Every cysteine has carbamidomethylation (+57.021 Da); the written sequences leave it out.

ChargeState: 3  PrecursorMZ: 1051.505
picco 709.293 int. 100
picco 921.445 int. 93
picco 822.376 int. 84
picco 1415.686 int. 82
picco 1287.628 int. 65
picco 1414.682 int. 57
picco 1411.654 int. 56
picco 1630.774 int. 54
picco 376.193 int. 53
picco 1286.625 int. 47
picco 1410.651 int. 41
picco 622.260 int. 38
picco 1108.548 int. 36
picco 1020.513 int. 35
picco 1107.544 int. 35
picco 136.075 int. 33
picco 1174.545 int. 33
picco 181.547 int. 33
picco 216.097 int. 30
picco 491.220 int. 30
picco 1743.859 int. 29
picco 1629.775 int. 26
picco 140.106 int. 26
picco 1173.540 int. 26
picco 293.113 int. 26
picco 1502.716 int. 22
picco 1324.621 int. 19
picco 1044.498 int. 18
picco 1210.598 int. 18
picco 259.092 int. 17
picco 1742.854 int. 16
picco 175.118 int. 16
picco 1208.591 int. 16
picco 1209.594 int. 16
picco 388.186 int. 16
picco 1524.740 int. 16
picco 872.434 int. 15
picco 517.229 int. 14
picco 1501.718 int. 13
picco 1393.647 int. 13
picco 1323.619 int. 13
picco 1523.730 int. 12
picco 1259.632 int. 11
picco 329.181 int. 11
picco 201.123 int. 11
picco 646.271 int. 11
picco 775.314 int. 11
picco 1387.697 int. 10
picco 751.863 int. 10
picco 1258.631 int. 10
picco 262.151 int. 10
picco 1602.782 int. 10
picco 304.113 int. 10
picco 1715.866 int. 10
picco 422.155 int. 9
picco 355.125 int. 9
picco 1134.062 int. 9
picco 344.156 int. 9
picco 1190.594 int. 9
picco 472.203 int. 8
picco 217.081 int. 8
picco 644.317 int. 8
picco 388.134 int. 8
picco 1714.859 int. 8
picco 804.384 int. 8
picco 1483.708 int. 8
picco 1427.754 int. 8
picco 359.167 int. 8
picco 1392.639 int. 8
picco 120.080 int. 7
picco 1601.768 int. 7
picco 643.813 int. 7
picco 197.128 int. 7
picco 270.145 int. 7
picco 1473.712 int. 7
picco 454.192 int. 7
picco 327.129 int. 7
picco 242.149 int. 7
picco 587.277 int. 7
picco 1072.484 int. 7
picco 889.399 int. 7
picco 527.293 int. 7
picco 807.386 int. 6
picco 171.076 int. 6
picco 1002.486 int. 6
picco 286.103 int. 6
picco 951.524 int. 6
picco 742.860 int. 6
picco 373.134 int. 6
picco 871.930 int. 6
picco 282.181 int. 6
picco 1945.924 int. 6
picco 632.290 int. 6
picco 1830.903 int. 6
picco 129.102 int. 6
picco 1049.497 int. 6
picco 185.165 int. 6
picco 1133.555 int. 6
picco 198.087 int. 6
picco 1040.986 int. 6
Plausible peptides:
* [Gln->pyro-Glu]-QLYEEEIRELQSQISDTSVVLSMDNSR 99%
PTMs: cyclisation to pyroglutamate on the N-terminus; Molecular formula: C132H214N36O51S; Calculated mass: 3151.4979 Da; Explained intensity: 82%; Protein: Keratin, type II cytoskeletal 8 (KRT8, P05787); Position in protein: 226-252; Order not fixed by the main ion series: Q1-Y3, I7-R8
Peak annotations:
Imm-Y: 136.075
y1: 175.118
a2: 197.128
int. QS-H2O: 198.087
int. IS: 201.123
int. QS: 216.097
int. DT: 217.081
int. LQ: 242.149
int. EE: 259.092
y2: 262.151
int. SDT-H2O: 286.103
int. YE: 293.113
int. SDT: 304.113
int. LQS: 329.181
int. QSQ: 344.156
y3-NH3: 359.167
y3: 376.193
int. EEE: 388.134
b3: 388.186
int. YEE: 422.155
y4: 491.220
b4: 517.229
int. RELQ: 527.293
b9^2: 587.277
y5: 622.260
b10^2: 643.813
b10^2 13C: 644.317
b5: 646.271
y6: 709.293
b6: 775.314
y7: 822.376
b14^2: 871.930
y8: 921.445
y9: 1020.513
b8: 1044.498
y10: 1107.544
y10 13C: 1108.548
b9: 1173.540
b9 13C: 1174.545
y11: 1208.591
y11 13C: 1209.594
y11 13C2: 1210.598
a10: 1258.631
a10 13C: 1259.632
b10: 1286.625
b10 13C: 1287.628
y12: 1323.619
y12 13C: 1324.621
y13-H2O: 1392.639
y13: 1410.651
y13 13C: 1411.654
b11: 1414.682
b11 13C: 1415.686
a12: 1473.712
b12-H2O: 1483.708
b12: 1501.718
b12 13C: 1502.716
y14: 1523.730
y14 13C: 1524.740
a13: 1601.768
a13 13C: 1602.782
b13: 1629.775
a14: 1714.859
a14 13C: 1715.866
b14: 1742.854
b14 13C: 1743.859

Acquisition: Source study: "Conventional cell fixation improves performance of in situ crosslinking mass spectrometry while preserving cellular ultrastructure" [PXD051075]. Organisms in this study: Escherichia coli and Homo sapiens. The sample: strain: A549; material: cells; treatment: 4% formaldehyde fixation; dose: 1 mM labeling reagent; time: 30 min labeling; medium: Ham's F-12K with 10% FBS. enzyme=trypsin. Mass spectrometer Orbitrap Eclipse, fragmentation HCD.